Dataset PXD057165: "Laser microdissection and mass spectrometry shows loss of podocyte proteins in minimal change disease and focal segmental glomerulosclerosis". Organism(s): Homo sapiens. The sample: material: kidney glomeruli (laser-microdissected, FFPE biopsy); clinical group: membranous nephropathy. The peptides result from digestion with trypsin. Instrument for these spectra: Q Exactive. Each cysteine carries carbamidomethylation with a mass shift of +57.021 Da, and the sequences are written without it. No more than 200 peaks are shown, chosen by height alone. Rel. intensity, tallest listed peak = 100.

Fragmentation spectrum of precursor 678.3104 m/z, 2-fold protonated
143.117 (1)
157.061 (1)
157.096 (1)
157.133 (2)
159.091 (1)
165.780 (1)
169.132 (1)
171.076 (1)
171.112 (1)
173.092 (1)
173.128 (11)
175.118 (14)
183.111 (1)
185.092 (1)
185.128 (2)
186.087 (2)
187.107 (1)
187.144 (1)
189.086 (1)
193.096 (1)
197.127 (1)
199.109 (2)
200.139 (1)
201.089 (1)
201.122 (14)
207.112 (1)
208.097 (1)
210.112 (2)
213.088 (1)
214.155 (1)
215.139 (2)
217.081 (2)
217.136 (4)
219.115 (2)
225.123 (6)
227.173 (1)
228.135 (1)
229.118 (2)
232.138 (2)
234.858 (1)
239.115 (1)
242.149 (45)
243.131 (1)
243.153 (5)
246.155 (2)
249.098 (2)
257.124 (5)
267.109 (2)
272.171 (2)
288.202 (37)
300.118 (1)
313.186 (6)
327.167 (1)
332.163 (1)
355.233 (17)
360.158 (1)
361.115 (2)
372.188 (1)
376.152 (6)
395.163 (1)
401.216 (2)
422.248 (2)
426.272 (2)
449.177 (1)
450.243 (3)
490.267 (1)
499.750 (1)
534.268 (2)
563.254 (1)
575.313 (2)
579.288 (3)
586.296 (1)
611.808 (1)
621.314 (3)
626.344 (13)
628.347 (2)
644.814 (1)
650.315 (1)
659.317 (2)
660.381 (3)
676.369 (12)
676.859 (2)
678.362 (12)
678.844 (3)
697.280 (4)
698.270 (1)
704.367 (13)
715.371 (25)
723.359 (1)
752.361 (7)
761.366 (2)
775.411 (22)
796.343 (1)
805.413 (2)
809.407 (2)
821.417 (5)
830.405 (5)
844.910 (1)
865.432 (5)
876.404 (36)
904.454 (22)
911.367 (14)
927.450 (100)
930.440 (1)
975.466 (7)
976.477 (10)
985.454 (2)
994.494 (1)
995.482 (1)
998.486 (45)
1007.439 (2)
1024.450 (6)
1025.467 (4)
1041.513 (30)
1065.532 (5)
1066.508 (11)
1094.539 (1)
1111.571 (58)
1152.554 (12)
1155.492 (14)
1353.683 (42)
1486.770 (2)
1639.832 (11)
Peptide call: TVMIDVCTTCR, probable
PTMs: only the fixed ones; Monoisotopic mass: 1354.6043 Da; Intensity explained: 10%; Protein: von Willebrand factor (VWF, P04275); Position in protein: 2594-2604; Organism: Homo sapiens; Stretches of unproven order: T1-V2, C7-C10
Peak assignments:
- y1, 175.12
- y5, 697.28
- y6, 796.34
- y7, 911.37
- y8, 1024.45
- y9, 1155.49
- b2, 201.12
- b3, 332.16
- b2-H2O, 183.11
- a2, 173.13